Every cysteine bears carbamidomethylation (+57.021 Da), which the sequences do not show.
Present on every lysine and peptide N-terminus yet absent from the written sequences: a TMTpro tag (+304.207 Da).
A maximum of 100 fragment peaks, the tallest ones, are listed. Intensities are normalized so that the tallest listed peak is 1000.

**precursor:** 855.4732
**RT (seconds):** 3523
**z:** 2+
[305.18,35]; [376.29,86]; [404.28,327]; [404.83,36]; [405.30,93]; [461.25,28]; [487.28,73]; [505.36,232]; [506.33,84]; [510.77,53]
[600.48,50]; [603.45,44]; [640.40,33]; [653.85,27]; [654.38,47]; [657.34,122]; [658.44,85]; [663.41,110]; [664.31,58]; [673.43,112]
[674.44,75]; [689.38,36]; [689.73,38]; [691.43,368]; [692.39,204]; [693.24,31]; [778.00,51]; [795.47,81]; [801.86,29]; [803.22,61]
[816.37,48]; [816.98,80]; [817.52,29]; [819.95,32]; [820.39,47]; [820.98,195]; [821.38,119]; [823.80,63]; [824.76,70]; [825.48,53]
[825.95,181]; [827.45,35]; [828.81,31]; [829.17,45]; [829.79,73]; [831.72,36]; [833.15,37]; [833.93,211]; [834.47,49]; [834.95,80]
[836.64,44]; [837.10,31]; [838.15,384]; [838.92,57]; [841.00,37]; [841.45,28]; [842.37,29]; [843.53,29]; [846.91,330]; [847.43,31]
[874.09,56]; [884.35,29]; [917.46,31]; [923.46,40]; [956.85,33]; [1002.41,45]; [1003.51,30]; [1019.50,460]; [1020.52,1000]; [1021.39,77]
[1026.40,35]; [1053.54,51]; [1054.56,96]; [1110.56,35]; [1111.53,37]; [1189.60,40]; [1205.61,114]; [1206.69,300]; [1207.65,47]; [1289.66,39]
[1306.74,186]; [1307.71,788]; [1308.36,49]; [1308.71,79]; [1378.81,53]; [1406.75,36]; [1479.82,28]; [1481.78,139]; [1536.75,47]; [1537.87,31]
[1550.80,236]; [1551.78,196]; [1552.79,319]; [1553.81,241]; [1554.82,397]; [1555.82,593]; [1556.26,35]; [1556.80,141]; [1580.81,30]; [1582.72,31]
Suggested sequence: VTWPAGHGPVAGTR
P(correct): 99%
Modifications: only the fixed ones
Formula: C71[13C]7H121N21[15N]2O20
Mass error: -0.9 ppm
Intensity explained: 28%
Cleavages seen: 5 of 13
Species: Streptomyces formicae
Precursor neutral mass: 1708.932 Da
Order not shown by the fragments: V1-T2, P4-H7, V10-R14
Matched peaks: y(11) at 1019.50 | b(3) at 691.43 | precursor-H2O²⁺ at 846.91 | y(4) or b(1) at 404.28 | b(2) at 505.36 | b(3) 13C at 692.39 | b(10) or y(13) at 1306.74 | y(7) at 657.34 | y(12) at 1205.61 | b(3)-H2O at 673.43 | a(3) at 663.41 | a(1) at 376.29 | b(2) 13C at 506.33 | b(2)-H2O at 487.28 | b(7) at 1053.54 | y(6) at 600.48 | y(9)-NH3 at 834.47 | b(9) at 1207.65 | b(9)-H2O at 1189.60 | a(12) at 1406.75 | b(8) at 1110.56 | y(7)-NH3 at 640.40 | b(5)-H2O at 841.45

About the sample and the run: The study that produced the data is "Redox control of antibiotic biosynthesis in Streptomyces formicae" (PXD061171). Species: Streptomyces formicae. Recorded for this sample: material: whole-cell biomass; medium: SFM agar; time: 5 days growth. Protein digestion was performed with trypsin. Fragmentation by CID; spectra measured on Orbitrap Eclipse. Fragment masses are of low resolution, good to about 0.5 m/z.